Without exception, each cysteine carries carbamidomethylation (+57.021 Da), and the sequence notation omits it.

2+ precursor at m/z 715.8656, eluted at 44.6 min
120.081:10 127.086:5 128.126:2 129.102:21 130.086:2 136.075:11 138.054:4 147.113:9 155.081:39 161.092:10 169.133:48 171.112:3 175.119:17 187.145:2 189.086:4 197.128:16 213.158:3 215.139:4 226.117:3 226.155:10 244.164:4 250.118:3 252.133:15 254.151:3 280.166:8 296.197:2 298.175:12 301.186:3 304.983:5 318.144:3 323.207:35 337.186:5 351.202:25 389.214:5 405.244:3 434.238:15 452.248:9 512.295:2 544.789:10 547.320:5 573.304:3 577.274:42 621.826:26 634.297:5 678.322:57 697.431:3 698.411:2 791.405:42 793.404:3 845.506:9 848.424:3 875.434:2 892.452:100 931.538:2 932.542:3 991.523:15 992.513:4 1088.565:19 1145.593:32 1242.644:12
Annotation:
127.086: internal-PG-CO
155.081: internal-PG
161.092: a2
169.133: internal-PV-CO
175.119: y1
187.145: internal-TI-CO
189.086: b2
197.128: internal-PV
215.139: internal-TI
252.133: internal-PGP
254.151: internal-GPV
280.166: internal-PVT-H2O
298.175: internal-PVT
351.202: internal-PGPV
452.248: internal-PGPVT
544.789: y10++
573.304: y11++
577.274: y5
621.826: y12++
678.322: y6
791.405: y7
875.434: y8-NH3
892.452: y8
991.523: y9
1088.565: y10
1145.593: y11
1242.644: y12
Suggested sequence: TSPGPVTITPSSMR - 99%
Modifications: none
Formula: C60H103N17O21S
Error: -4.8 ppm
Intensity explained: 74%
Backbone bonds with an ion: 9 of 13
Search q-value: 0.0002
Protein's organism: Mus musculus
Neutral mass: 1429.717 Da

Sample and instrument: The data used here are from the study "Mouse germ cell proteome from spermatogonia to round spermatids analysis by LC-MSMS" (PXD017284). Organism: Mus musculus. Protein cleavage by trypsin. Measured on Q Exactive HF (HCD).